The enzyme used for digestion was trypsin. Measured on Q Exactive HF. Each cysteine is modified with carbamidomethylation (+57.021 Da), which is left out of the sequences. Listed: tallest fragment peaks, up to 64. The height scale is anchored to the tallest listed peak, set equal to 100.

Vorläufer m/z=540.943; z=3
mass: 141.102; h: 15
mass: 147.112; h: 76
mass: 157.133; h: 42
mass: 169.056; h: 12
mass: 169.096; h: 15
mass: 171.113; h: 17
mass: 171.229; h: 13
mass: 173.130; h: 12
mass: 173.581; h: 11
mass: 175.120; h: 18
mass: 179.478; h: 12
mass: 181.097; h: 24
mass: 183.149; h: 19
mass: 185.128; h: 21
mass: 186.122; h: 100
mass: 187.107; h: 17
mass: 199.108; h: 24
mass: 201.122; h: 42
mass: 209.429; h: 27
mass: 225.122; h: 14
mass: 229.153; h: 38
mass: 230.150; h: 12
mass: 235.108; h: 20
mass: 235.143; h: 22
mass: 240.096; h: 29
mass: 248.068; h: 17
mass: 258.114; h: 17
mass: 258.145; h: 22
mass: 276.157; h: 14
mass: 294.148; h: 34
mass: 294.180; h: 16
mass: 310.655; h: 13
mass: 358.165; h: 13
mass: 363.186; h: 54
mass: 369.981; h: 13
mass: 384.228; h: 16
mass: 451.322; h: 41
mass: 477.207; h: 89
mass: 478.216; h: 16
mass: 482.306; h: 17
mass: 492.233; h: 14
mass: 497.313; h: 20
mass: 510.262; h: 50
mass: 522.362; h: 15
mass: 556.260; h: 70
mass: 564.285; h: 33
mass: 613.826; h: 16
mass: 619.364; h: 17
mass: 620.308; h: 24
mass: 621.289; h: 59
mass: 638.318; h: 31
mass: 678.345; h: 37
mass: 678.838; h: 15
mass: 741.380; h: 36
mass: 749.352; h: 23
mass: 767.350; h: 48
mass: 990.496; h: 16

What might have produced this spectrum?
GKPTLEDLEQFSEK
Confidence in the match: confident, 99%
Next best: n/a

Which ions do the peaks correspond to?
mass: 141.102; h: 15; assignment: ?
mass: 147.112; h: 76; assignment: y1
mass: 157.133; h: 42; assignment: ?
mass: 169.056; h: 12; assignment: ?
mass: 169.096; h: 15; assignment: b2-NH3
mass: 171.113; h: 17; assignment: ?
mass: 171.229; h: 13; assignment: ?
mass: 173.130; h: 12; assignment: ?
mass: 173.581; h: 11; assignment: y3-NH3++
mass: 175.120; h: 18; assignment: ?
mass: 179.478; h: 12; assignment: ?
mass: 181.097; h: 24; assignment: ?
mass: 183.149; h: 19; assignment: ?
mass: 185.128; h: 21; assignment: ?
mass: 186.122; h: 100; assignment: b2
mass: 187.107; h: 17; assignment: ?
mass: 199.108; h: 24; assignment: ?
mass: 201.122; h: 42; assignment: ?
mass: 209.429; h: 27; assignment: ?
mass: 225.122; h: 14; assignment: ?
mass: 229.153; h: 38; assignment: ?
mass: 230.150; h: 12; assignment: ?
mass: 235.108; h: 20; assignment: ?
mass: 235.143; h: 22; assignment: ?
mass: 240.096; h: 29; assignment: ?
mass: 248.068; h: 17; assignment: ?
mass: 258.114; h: 17; assignment: ?
mass: 258.145; h: 22; assignment: y2-H2O
mass: 276.157; h: 14; assignment: y2
mass: 294.148; h: 34; assignment: ?
mass: 294.180; h: 16; assignment: ?
mass: 310.655; h: 13; assignment: y5-H2O++
mass: 358.165; h: 13; assignment: LED internal
mass: 363.186; h: 54; assignment: y3
mass: 369.981; h: 13; assignment: ?
mass: 384.228; h: 16; assignment: b4
mass: 451.322; h: 41; assignment: ?
mass: 477.207; h: 89; assignment: ?
mass: 478.216; h: 16; assignment: ?
mass: 482.306; h: 17; assignment: ?
mass: 492.233; h: 14; assignment: ?
mass: 497.313; h: 20; assignment: b5
mass: 510.262; h: 50; assignment: y4
mass: 522.362; h: 15; assignment: ?
mass: 556.260; h: 70; assignment: PTLED internal
mass: 564.285; h: 33; assignment: ?
mass: 613.826; h: 16; assignment: ?
mass: 619.364; h: 17; assignment: ?
mass: 620.308; h: 24; assignment: y5-H2O
mass: 621.289; h: 59; assignment: y5-NH3
mass: 638.318; h: 31; assignment: y5
mass: 678.345; h: 37; assignment: ?
mass: 678.838; h: 15; assignment: ?
mass: 741.380; h: 36; assignment: b7
mass: 749.352; h: 23; assignment: y6-H2O
mass: 767.350; h: 48; assignment: y6
mass: 990.496; h: 16; assignment: ?

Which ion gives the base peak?
m/z 186.122 is identified as b2, representing the first 2 residues (GK), charge 1+.

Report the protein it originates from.
Hyaluronidase PH-20 (SPAM1, P38567), residues 419 to 432.